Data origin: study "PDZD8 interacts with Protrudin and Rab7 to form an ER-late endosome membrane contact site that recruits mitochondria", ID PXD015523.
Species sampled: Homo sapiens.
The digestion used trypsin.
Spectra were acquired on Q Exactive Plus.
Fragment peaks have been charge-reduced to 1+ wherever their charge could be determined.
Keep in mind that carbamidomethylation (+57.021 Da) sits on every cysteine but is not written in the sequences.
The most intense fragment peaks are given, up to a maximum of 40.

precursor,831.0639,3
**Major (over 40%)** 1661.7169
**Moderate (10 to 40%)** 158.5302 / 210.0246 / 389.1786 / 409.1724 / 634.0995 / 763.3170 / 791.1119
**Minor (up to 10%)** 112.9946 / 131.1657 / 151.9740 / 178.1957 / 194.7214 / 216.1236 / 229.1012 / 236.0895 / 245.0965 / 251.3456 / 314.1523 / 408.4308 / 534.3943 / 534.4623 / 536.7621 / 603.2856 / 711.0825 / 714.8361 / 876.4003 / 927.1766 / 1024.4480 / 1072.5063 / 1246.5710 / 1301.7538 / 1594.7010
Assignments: 603.2856 (y6), 763.3170 (y7), 876.4003 (y8), 1072.5063 (y10), 536.7621 (y10 2+), 1246.5710 (y12), 314.1523 (b3-H2O)
Interpretation: VMTIPYQPM(ox)PASSPVICAGGQDR [weak]